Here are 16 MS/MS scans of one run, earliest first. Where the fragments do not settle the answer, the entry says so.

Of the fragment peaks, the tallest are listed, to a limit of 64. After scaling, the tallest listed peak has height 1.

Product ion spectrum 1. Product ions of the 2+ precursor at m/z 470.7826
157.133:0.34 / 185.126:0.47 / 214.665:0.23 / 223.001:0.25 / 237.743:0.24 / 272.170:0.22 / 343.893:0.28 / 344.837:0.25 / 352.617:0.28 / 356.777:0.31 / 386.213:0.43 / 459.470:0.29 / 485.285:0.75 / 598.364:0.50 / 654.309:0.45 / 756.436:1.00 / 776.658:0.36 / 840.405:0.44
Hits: {"LASAIVNPR": 0.99}
Measured neutral mass: 939.551 Da
Peak labels: 272.170 -> y2, 386.213 -> y3, 485.285 -> y4, 598.364 -> y5, 756.436 -> y7, 185.126 -> b2, 157.133 -> a2

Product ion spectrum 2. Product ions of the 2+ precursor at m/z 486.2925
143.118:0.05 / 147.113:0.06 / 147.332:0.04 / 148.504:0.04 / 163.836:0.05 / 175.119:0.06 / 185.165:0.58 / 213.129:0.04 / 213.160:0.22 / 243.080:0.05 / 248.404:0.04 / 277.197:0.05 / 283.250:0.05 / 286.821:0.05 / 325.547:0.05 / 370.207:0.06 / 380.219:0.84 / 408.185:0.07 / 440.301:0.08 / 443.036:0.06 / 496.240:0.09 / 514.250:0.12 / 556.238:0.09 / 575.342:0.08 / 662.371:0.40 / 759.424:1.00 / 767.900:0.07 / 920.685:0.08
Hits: {"IVPSEVTVK": 0.95}
Measured neutral mass: 970.570 Da
Peak labels: 147.113 -> y1, 575.342 -> y5, 662.371 -> y6, 759.424 -> y7, 380.219 -> y7(2+), 213.160 -> b2, 185.165 -> a2, 514.250 -> internal PSEVT

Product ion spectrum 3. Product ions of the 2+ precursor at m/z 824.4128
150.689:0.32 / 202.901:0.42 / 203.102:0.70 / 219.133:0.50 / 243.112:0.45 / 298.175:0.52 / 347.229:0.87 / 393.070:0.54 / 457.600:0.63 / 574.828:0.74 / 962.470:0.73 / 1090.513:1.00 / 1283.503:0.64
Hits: {"TTLNQQQDDVSASLK": 0.60}
Measured neutral mass: 1646.811 Da
Peak labels: 347.229 -> y3, 962.470 -> y9, 203.102 -> b2, 298.175 -> b3-18

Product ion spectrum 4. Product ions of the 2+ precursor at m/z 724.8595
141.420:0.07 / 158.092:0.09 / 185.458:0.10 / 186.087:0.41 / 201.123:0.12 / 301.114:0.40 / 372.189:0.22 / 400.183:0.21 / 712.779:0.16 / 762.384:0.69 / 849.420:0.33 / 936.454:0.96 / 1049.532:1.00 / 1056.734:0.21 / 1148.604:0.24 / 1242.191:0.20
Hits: {"NADVLSSPYAAGQR": 0.90}
Measured neutral mass: 1447.704 Da
Peak labels: 762.384 -> y7, 849.420 -> y8, 936.454 -> y9, 1049.532 -> y10, 1148.604 -> y11, 186.087 -> b2, 301.114 -> b3, 400.183 -> b4, 158.092 -> a2, 372.189 -> a4, 201.123 -> internal LS

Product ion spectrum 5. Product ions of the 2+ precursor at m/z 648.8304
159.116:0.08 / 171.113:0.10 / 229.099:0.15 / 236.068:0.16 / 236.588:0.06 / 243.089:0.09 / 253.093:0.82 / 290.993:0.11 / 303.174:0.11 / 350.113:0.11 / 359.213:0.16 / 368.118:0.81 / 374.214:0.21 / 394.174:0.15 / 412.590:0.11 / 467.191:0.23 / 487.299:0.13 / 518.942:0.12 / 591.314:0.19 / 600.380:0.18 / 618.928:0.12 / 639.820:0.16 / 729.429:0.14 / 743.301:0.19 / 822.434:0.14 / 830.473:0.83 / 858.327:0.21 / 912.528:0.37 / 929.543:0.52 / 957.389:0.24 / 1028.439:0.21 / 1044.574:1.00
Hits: {"DHDVTELIAAGR": 0.99}
Measured neutral mass: 1295.646 Da
Peak labels: 303.174 -> y3, 374.214 -> y4, 487.299 -> y5, 600.380 -> y6, 729.429 -> y7, 830.473 -> y8, 929.543 -> y9, 1044.574 -> y10, 591.314 -> y11(2+), 253.093 -> b2, 368.118 -> b3, 467.191 -> b4, 912.528 -> y9-17, 350.113 -> b3-18, 639.820 -> prec-18(2+)

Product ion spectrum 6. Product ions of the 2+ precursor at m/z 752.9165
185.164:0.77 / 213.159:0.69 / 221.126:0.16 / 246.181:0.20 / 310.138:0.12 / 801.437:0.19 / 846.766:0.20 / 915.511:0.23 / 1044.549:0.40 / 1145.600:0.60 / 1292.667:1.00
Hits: {"IVFTEEQEALVVK": 0.90}
Protein match: Anaerobic nitrite reductase AHB1 (AHB1, O24520)
Location: 7-19
Measured neutral mass: 1503.818 Da
Peak labels: 246.181 -> y2, 915.511 -> y8, 1044.549 -> y9, 1145.600 -> y10, 1292.667 -> y11, 213.159 -> b2, 185.164 -> a2

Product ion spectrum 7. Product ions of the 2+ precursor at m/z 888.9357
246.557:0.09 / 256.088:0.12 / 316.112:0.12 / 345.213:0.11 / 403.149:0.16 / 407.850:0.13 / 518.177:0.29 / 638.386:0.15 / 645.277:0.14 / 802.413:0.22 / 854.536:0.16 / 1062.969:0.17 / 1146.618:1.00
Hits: {"DSAEDIPGSSFNLVPTK": 0.90}
Measured neutral mass: 1775.857 Da
Peak labels: 345.213 -> y3, 1146.618 -> y11, 403.149 -> b4, 518.177 -> b5, 256.088 -> b3-18, 316.112 -> internal AED

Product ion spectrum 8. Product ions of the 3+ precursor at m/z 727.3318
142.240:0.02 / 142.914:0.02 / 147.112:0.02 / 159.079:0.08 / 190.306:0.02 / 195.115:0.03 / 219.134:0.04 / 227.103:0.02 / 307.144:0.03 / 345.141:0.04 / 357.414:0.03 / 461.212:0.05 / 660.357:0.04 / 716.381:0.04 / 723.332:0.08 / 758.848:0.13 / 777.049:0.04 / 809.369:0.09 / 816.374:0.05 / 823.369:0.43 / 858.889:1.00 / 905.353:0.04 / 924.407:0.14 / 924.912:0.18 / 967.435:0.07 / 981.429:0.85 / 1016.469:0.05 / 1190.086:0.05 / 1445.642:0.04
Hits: {"SAADLDKDLESYHAEAMNIS": 0.90}
Measured neutral mass: 2178.974 Da
Peak labels: 219.134 -> y2, 159.079 -> b2, 345.141 -> b4, 816.374 -> b8, 1445.642 -> b13, 723.332 -> b13(2+), 758.848 -> b14(2+), 823.369 -> b15(2+), 858.889 -> b16(2+), 924.407 -> b17(2+), 981.429 -> b18(2+), 967.435 -> y17-17(2+), 924.912 -> b17(2+)+i

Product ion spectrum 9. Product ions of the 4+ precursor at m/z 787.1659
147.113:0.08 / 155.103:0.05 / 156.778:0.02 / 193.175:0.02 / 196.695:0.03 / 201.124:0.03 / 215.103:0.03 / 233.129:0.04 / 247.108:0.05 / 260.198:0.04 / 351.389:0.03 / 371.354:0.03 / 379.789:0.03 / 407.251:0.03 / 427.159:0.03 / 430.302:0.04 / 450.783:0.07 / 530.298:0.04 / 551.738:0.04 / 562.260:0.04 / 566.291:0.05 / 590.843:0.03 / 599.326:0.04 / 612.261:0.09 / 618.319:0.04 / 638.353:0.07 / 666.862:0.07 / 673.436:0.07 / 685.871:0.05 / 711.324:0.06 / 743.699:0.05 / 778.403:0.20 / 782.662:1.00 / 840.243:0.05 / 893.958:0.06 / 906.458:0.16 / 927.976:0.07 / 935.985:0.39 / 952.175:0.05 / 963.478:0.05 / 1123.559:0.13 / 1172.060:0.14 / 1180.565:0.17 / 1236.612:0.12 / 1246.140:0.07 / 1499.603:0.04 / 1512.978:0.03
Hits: {"QYDGSGRPYPRPLVQVGPYDNLKDVALK": 0.90}
Measured neutral mass: 3144.634 Da
Peak labels: 147.113 -> y1, 260.198 -> y2, 430.302 -> y4, 673.436 -> y6, 450.783 -> y8(2+), 638.353 -> y11(2+), 666.862 -> y12(2+), 952.175 -> y26(3+), 935.985 -> b17(2+), 1123.559 -> b20(2+), 1180.565 -> b21(2+), 1172.060 -> b21-17(2+), 782.662 -> prec-18(4+), 215.103 -> internal DV

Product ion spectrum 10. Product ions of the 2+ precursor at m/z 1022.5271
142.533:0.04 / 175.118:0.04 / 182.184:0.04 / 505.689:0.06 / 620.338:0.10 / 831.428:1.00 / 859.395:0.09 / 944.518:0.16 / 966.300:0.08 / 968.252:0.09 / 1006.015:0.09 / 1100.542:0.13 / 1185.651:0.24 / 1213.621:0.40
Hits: {"KGEGMQLDQLIPNASLSSR": 0.90}
Measured neutral mass: 2043.040 Da
Peak labels: 175.118 -> y1, 620.338 -> y6, 831.428 -> y8, 944.518 -> y9, 1185.651 -> y11, 859.395 -> b8, 1100.542 -> b10, 1213.621 -> b11

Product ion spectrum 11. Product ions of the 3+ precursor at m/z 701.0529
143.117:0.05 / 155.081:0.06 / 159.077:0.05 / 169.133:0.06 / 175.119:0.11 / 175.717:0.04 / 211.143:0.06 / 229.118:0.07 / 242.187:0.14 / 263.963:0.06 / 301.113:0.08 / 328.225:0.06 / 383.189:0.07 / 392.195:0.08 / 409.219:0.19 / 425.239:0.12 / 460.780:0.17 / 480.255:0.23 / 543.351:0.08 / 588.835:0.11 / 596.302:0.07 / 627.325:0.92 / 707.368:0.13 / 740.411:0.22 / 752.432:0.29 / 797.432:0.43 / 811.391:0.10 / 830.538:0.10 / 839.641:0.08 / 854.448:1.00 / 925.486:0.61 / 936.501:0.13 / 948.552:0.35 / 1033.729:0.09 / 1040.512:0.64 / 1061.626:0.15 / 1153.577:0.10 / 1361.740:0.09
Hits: {"LKPIGDAGPVIDAGGIFAYAR": 0.98}
Measured neutral mass: 2100.137 Da
Peak labels: 175.119 -> y1, 409.219 -> y3, 480.255 -> y4, 627.325 -> y5, 740.411 -> y6, 797.432 -> y7, 854.448 -> y8, 925.486 -> y9, 1040.512 -> y10, 242.187 -> b2, 752.432 -> b8, 425.239 -> b9(2+), 948.552 -> b10, 1061.626 -> b11, 588.835 -> b12(2+), 1361.740 -> b15, 392.195 -> y3-17, 155.081 -> internal GP, 211.143 -> internal PI, 229.118 -> internal ID, 301.113 -> internal GDAG, 383.189 -> internal PIGD

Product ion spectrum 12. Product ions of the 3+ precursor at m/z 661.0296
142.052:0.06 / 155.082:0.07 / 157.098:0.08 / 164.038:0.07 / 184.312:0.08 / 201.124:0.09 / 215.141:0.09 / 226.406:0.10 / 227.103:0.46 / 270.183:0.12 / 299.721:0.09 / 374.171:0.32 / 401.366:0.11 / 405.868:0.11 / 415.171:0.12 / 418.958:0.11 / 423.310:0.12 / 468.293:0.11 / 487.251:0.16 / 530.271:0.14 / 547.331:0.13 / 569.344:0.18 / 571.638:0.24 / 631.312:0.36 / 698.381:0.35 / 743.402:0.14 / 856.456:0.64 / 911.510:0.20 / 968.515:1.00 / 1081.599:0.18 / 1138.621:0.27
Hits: {"VGIPEFLSGIGGGVETHIAK": 0.99}
Measured neutral mass: 1980.067 Da
Peak labels: 468.293 -> y4, 569.344 -> y5, 698.381 -> y6, 911.510 -> y9, 968.515 -> y10, 1081.599 -> y11, 1138.621 -> y12, 743.402 -> y15(2+), 856.456 -> y17(2+), 157.098 -> b2, 270.183 -> b3, 201.124 -> y2-17, 227.103 -> internal PE, 374.171 -> internal PEF, 487.251 -> internal IPEF, 631.312 -> internal PEFLSG

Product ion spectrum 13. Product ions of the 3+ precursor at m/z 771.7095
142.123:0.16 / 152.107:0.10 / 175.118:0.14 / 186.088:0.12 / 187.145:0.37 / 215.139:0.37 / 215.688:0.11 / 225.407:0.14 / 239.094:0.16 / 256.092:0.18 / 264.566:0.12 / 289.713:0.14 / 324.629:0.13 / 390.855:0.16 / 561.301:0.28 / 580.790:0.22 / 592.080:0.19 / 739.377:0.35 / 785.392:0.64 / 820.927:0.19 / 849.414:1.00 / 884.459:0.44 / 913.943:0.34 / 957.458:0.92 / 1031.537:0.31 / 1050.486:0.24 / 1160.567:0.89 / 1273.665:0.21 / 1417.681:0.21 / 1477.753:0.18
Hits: {"LTGQSEGYGFIEFVSHSVAER": 0.99}
Measured neutral mass: 2312.107 Da
Peak labels: 175.118 -> y1, 561.301 -> y5, 785.392 -> y7, 884.459 -> y8, 1031.537 -> y9, 1160.567 -> y10, 580.790 -> y10(2+), 1273.665 -> y11, 1477.753 -> y13, 739.377 -> y13(2+), 849.414 -> y15(2+), 913.943 -> y16(2+), 957.458 -> y17(2+), 215.139 -> b2, 187.145 -> a2, 186.088 -> internal GQ

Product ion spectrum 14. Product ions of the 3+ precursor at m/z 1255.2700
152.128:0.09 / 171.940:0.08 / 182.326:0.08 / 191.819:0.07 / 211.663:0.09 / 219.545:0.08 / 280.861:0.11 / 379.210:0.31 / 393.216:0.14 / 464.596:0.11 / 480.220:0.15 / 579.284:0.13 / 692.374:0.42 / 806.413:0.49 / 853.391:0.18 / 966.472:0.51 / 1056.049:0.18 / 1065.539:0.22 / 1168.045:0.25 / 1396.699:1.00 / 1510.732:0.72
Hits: {"HEGGVVINPGSATGAYSSINQDVNPSFVLMDIDGFR": 0.90}
Protein match: Vacuolar protein sorting-associated protein 29 (VPS29, Q9STT2)
Location: 125-160
Measured neutral mass: 3762.788 Da
Peak labels: 379.210 -> y3, 853.391 -> y7, 966.472 -> y8, 1065.539 -> y9, 1396.699 -> y12, 480.220 -> b5, 579.284 -> b6, 692.374 -> b7, 806.413 -> b8, 1510.732 -> b16

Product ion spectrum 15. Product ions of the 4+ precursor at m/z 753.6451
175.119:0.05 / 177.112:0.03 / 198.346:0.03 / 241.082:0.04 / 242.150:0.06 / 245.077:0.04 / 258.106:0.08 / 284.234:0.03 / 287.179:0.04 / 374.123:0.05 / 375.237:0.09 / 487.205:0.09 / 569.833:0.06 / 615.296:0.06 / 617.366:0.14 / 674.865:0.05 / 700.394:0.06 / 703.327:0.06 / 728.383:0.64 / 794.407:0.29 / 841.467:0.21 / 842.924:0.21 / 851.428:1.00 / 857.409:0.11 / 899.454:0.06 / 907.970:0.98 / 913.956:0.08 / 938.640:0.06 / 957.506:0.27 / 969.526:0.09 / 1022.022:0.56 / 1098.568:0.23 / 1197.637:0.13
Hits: {"KIDEEILQEVINMGFDRNHLIESLR": 0.90}
Measured neutral mass: 3010.551 Da
Peak labels: 175.119 -> y1, 375.237 -> y3, 617.366 -> y5, 794.407 -> y13(2+), 851.428 -> y14(2+), 907.970 -> y15(2+), 957.506 -> y16(2+), 1022.022 -> y17(2+), 615.296 -> b5, 728.383 -> b6, 841.467 -> b7, 969.526 -> b8, 1098.568 -> b9, 1197.637 -> b10, 899.454 -> y15-17(2+), 242.150 -> internal LQ, 245.077 -> internal DE, 258.106 -> internal QE, 374.123 -> internal DEE, 487.205 -> internal IDEE

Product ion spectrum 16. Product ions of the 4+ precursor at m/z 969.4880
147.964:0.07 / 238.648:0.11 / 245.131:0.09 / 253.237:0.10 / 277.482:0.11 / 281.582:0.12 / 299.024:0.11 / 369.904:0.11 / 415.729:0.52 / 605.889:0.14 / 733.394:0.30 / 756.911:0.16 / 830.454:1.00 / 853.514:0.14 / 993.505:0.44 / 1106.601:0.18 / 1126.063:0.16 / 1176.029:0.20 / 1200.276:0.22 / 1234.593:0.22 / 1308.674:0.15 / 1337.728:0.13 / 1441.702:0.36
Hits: {"VRDDMLLAASEALAAQVTEEHYANGLIYPPFSNIR": 0.60}
Measured neutral mass: 3873.923 Da
Peak labels: 733.394 -> y6, 830.454 -> y7, 415.729 -> y7(2+), 993.505 -> y8, 1106.601 -> y9, 1126.063 -> b21(2+), 1441.702 -> b27(2+), 1234.593 -> b23-17(2+), 245.131 -> internal ML

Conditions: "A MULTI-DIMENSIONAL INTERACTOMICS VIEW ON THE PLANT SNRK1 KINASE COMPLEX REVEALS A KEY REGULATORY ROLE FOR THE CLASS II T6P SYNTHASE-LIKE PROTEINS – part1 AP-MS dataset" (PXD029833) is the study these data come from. The sample comes from Arabidopsis thaliana. Digestion of the proteins employed trypsin.